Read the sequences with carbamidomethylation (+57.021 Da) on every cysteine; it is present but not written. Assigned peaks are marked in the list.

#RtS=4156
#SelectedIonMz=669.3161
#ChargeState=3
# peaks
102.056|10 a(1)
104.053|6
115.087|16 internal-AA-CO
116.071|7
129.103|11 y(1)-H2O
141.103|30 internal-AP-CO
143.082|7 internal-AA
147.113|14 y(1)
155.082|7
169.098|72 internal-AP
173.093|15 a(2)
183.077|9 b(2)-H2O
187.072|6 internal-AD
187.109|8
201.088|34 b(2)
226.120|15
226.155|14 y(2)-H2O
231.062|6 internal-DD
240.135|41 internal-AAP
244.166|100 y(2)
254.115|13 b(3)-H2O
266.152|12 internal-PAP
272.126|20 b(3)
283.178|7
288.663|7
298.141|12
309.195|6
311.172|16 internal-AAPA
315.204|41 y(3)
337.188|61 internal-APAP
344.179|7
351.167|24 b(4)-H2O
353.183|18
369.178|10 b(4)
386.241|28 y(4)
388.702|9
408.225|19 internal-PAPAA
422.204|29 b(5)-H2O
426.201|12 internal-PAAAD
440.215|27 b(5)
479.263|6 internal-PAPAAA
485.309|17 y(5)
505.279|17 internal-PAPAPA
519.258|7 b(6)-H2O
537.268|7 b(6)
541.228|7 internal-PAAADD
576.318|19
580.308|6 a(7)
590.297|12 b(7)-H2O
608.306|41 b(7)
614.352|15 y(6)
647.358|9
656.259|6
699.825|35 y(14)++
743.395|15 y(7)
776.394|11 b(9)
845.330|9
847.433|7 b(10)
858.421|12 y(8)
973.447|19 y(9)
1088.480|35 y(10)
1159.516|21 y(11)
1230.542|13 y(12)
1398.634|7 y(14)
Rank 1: EAAPAPAPAAADDDEEVAAPK
Certainty: confident
PTMs: none
Molecular formula: C85H132N22O34
Theoretical neutral mass: 2004.9276 Da
Intensity explained: 87%
Bonds covered: 18 of 20
Neutral mass: 2004.926 Da
Residues the ladder does not order: E1-A2, P8-A9

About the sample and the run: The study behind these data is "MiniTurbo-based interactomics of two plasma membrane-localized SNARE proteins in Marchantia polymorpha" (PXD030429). Sample origin: Marchantia polymorpha. The proteins were cleaved with trypsin. Data were collected with HCD fragmentation on Q Exactive.